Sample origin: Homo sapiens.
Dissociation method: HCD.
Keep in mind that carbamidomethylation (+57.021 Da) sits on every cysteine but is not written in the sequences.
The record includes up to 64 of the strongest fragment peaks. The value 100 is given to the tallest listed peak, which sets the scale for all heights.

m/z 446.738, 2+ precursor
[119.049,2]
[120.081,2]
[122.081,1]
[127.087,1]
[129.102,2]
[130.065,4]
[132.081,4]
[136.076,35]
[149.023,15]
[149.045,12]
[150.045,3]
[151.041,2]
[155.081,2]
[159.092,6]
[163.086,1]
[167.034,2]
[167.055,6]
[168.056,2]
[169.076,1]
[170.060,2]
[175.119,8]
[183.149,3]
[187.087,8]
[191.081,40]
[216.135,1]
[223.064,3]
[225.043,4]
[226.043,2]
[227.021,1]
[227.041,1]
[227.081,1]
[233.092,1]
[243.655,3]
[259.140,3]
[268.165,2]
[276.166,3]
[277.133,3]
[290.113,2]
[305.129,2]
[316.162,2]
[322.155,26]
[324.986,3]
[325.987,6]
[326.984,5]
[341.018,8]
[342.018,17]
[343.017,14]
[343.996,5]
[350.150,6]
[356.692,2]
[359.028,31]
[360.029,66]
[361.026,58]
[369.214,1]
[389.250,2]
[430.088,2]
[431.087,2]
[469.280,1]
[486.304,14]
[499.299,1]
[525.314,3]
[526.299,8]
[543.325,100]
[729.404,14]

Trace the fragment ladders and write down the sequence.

Precursor m/z 446.738, charge 2+, neutral mass 891.461 Da.

From the C-terminus, the y series, with water plus one proton (19.018) as its origin:
y1 175.119: +156.101 = R
y2 276.166: +101.047 = T
y3 389.250: +113.084 = L/I
y4 486.304: +97.054 = P
y5 543.325: +57.021 = G
y6 729.404: +186.079 = W
Remainder from the last y ion to MH+: 163.06 = Y

With a calculated mass of 891.460 Da, YWGPITR is the matched peptide. The steps do not tell L from I, so the letters chosen there are not shown by the ladders.

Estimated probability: 99%
Explained peaks: y(5) at 543.325; Imm-Y at 136.076; a(2) at 322.155; y(6) at 729.404; y(4) at 486.304; y(5)-NH3 at 526.299; y(1) at 175.119; Imm-W at 159.092; b(2) at 350.150; y(2)-NH3 at 259.140; y(4)++ at 243.655; y(2) at 276.166; y(5)-H2O at 525.314; y(6)-NH3++ at 356.692; y(3) at 389.250; int GPI at 268.165; y(4)-NH3 at 469.280; int GPIT at 369.214